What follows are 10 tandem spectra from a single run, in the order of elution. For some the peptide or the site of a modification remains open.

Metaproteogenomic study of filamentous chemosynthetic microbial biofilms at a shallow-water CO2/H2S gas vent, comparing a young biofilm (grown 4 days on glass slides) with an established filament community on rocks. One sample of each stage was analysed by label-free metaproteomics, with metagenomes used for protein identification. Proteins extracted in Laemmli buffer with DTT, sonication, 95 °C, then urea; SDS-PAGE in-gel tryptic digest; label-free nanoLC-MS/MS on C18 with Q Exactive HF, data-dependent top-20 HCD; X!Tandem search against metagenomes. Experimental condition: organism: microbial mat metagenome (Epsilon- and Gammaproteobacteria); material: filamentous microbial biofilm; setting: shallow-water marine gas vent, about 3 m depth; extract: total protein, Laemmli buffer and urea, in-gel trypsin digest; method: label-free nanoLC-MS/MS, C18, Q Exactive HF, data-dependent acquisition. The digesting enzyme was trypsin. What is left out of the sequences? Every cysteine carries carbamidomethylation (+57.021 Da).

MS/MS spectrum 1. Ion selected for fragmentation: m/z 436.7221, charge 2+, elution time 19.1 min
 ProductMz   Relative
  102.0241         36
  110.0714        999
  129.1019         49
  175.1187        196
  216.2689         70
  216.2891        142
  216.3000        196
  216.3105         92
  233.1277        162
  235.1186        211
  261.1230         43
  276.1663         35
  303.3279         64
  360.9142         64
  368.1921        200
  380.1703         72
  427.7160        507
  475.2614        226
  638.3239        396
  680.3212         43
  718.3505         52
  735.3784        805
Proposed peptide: HPKDYGR
How sure: uncertain, 55%
Competing matches: something else - uncertain, 45%
Matched peaks: {"imm. H": 110.0714, "y1": 175.1187, "b2": 235.1186, "y6 2+": 368.1921, "prec-H2O 2+": 427.7160, "y5": 638.3239, "y6-NH3": 718.3505, "y6": 735.3784}

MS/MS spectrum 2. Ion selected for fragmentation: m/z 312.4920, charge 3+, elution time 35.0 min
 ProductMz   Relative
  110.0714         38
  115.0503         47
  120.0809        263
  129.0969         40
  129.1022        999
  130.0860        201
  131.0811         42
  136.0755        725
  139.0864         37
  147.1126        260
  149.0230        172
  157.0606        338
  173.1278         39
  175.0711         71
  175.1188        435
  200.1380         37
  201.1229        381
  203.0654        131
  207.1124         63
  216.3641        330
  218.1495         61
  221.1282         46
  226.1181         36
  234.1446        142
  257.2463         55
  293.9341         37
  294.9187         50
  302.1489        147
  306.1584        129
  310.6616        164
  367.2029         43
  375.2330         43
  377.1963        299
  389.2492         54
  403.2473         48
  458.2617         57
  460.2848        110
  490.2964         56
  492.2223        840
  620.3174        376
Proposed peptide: SDIKDAMR
How sure: secure, 98%
Mods: none
Calculated monoisotopic mass: 934.4542 Da
Bonds covered: 6 of 7
Matched peaks: {"a2": 175.0711, "y1": 175.1188, "b2": 203.0654, "y5-NH3 2+": 302.1489, "y2": 306.1584, "y5 2+": 310.6616, "y6 2+": 367.2029, "y3": 377.1963, "y4": 492.2223, "y5": 620.3174}

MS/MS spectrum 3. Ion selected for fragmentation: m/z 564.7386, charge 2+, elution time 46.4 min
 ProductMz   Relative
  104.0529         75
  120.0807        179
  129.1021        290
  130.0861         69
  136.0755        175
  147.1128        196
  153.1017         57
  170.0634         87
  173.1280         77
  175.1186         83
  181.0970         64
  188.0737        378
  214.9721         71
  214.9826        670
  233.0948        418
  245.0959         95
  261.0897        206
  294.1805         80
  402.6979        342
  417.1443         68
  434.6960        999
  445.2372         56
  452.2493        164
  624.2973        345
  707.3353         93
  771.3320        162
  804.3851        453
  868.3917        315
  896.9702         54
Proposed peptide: MEPM(ox)GDASFK
How sure: secure, 99%
Mods: oxidation on M4
Calculated monoisotopic mass: 1127.4627 Da
Bonds covered: 6 of 9
Matched peaks: {"imm. M": 104.0529, "imm. F": 120.0807, "y1-H2O": 129.1021, "y1-NH3": 130.0861, "y1": 147.1128, "a2": 233.0948, "int. PM(ox)": 245.0959, "b2": 261.0897, "y2": 294.1805, "y8-CH4SO 2+": 402.6979, "int. PM(ox)GD": 417.1443, "y8 2+": 434.6960, "y4": 452.2493, "y6": 624.2973, "y7-CH4SO": 707.3353, "y7": 771.3320, "y8-CH4SO": 804.3851, "y8": 868.3917}

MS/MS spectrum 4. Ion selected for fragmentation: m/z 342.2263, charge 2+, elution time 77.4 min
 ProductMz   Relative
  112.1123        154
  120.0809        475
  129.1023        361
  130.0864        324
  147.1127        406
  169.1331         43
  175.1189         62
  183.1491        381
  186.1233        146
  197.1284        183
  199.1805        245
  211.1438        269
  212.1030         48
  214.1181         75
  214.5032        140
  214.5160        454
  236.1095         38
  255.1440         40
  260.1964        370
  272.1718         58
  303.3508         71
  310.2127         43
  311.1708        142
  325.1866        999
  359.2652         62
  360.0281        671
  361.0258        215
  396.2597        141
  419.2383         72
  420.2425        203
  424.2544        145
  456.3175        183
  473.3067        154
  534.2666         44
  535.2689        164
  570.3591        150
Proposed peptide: LPGGVIK
How sure: outside chance, 25%
Competing matches: IPGGVLK - outside chance, 25%; LPGGVLK - outside chance, 25%; something else - outside chance, 25%
Matched peaks, assuming the first: {"y1-H2O": 129.1023, "y1-NH3": 130.0864, "y1": 147.1127, "a2": 183.1491, "b2": 211.1438, "int. PGG": 212.1030, "int. GGV": 214.1181, "y2": 260.1964, "int. PGGV": 311.1708, "b4": 325.1866, "y3": 359.2652, "a5": 396.2597, "b5": 424.2544, "y5": 473.3067, "y6": 570.3591}

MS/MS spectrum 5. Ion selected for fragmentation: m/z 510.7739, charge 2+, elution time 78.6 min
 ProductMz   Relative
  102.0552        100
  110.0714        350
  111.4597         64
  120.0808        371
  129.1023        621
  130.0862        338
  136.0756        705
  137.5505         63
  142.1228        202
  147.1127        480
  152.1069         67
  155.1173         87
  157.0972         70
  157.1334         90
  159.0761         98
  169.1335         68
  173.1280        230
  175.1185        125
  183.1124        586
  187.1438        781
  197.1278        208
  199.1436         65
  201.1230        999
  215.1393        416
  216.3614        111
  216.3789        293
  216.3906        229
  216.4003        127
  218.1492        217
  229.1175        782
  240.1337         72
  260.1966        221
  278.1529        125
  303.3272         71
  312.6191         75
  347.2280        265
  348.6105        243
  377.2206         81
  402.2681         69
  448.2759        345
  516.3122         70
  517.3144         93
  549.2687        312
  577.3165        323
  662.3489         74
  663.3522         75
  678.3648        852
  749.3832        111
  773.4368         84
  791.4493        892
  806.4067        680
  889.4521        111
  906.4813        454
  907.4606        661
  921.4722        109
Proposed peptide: LTGSLGDVMK
How sure: secure, 99%
Mods: none
Calculated monoisotopic mass: 1019.5321 Da
Bonds covered: 8 of 9
Matched peaks: {"y1-H2O": 129.1023, "y1-NH3": 130.0862, "y1": 147.1127, "a2": 187.1438, "b2-H2O": 197.1278, "b2": 215.1393, "y2": 278.1529, "y3": 377.2206, "y5": 549.2687, "y6": 662.3489, "y7": 749.3832, "y8": 806.4067, "y9-H2O": 889.4521, "y9": 907.4606}

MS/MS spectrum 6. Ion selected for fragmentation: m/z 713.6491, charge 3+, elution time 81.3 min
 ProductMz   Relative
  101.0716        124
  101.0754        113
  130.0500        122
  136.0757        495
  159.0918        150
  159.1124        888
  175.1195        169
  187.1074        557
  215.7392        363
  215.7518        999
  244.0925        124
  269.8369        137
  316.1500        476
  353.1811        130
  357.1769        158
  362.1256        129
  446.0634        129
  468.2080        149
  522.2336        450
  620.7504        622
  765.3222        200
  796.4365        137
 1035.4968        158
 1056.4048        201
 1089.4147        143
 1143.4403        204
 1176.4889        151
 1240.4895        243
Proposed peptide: SVEIQDINPSGSM(ox)QDSMER
How sure: probable, 90%
Mods: oxidation on M13
Calculated monoisotopic mass: 2137.9256 Da
Bonds covered: 8 of 18
Matched peaks: {"imm. Q": 101.0716, "a2": 159.1124, "y1": 175.1195, "b2": 187.1074, "int. QD": 244.0925, "b3": 316.1500, "int. IQD": 357.1769, "y4": 522.2336, "y11 2+": 620.7504, "y6": 765.3222, "y9": 1056.4048, "y10": 1143.4403, "y11-CH4SO": 1176.4889, "y11": 1240.4895}

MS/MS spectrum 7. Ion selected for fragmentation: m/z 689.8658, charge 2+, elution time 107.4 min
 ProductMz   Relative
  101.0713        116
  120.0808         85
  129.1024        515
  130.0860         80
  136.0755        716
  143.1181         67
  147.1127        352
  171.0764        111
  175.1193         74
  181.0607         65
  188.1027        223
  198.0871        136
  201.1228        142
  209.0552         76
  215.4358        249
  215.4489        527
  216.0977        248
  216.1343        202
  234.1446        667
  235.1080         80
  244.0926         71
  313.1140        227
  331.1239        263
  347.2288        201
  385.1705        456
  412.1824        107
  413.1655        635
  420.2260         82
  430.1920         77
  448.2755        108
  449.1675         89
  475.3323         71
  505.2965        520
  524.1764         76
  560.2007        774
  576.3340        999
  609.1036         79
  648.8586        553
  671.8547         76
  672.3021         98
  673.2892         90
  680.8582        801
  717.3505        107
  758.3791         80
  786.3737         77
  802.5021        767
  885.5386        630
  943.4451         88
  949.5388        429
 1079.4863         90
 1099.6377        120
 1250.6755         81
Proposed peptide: QSDVM(ox)ILAGTLSK
How sure: secure, 99%
Mods: oxidation on M5
Calculated monoisotopic mass: 1377.7174 Da
Bonds covered: 11 of 12
Matched peaks: {"a1": 101.0713, "y1-H2O": 129.1024, "y1-NH3": 130.0860, "y1": 147.1127, "a2": 188.1027, "b2-H2O": 198.0871, "int. LS": 201.1228, "b2": 216.0977, "y2-H2O": 216.1343, "y2": 234.1446, "b3-H2O": 313.1140, "b3": 331.1239, "y3": 347.2288, "b4-H2O": 412.1824, "b4-NH3": 413.1655, "b4": 430.1920, "y4": 448.2755, "int. SDVM(ox)": 449.1675, "y5": 505.2965, "b5-NH3": 560.2007, "y6": 576.3340, "b6-H2O": 672.3021, "b6-NH3": 673.2892, "prec-H2O 2+": 680.8582, "b7-NH3": 786.3737, "y8": 802.5021, "y9-CH4SO": 885.5386, "y9": 949.5388, "y11-CH4SO": 1099.6377, "y12": 1250.6755}

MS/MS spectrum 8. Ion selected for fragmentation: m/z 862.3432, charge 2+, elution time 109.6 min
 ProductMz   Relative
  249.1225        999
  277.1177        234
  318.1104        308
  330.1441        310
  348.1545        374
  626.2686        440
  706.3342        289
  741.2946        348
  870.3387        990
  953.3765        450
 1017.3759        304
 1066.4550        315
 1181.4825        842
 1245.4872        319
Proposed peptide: EFAMDLM(ox)EDYCGAR
How sure: secure, 99%
Mods: oxidation on M7
Calculated monoisotopic mass: 1722.6688 Da
Bonds covered: 7 of 13
Matched peaks: {"a2": 249.1225, "b2": 277.1177, "int. AMD": 318.1104, "b3-H2O": 330.1441, "b3": 348.1545, "y5": 626.2686, "y6": 741.2946, "y7": 870.3387, "y8-CH4SO": 953.3765, "y8": 1017.3759, "y9-CH4SO": 1066.4550, "y10-CH4SO": 1181.4825, "y10": 1245.4872}

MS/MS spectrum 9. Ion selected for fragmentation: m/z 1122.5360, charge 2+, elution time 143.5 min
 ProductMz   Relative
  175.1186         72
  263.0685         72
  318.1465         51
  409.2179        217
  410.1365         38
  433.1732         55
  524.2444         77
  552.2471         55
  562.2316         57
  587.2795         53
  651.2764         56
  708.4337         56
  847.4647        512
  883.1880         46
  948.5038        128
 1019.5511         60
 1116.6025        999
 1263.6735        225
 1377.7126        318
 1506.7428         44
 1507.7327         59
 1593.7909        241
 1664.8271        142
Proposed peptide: GLM(ox)DFAAENFPSTPLLDYAR
How sure: probable, 90%
Mods: oxidation on M3
Calculated monoisotopic mass: 2243.0569 Da
Bonds covered: 9 of 19
Matched peaks: {"y1": 175.1186, "int. M(ox)D": 263.0685, "b3": 318.1465, "y3": 409.2179, "int. M(ox)DF": 410.1365, "b4": 433.1732, "y4": 524.2444, "b5-H2O": 562.2316, "b6-CH4SO": 587.2795, "b6": 651.2764, "y7": 847.4647, "y8": 948.5038, "y14": 1593.7909, "y15": 1664.8271}

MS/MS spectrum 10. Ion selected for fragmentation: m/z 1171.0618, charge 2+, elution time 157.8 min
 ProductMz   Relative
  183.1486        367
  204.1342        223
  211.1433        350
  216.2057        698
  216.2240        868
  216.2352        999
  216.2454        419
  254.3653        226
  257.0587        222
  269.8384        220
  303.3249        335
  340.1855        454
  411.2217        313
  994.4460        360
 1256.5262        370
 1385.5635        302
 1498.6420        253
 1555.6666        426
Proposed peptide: VLPIEAYGIEMMSMGSLAEDGK
How sure: probable, 90%
Mods: none
Calculated monoisotopic mass: 2340.1051 Da
Bonds covered: 6 of 21
Matched peaks: {"y2": 204.1342, "int. PIE": 340.1855, "int. PIEA": 411.2217, "y10": 994.4460, "y12": 1256.5262, "y13": 1385.5635, "y14": 1498.6420, "y15": 1555.6666}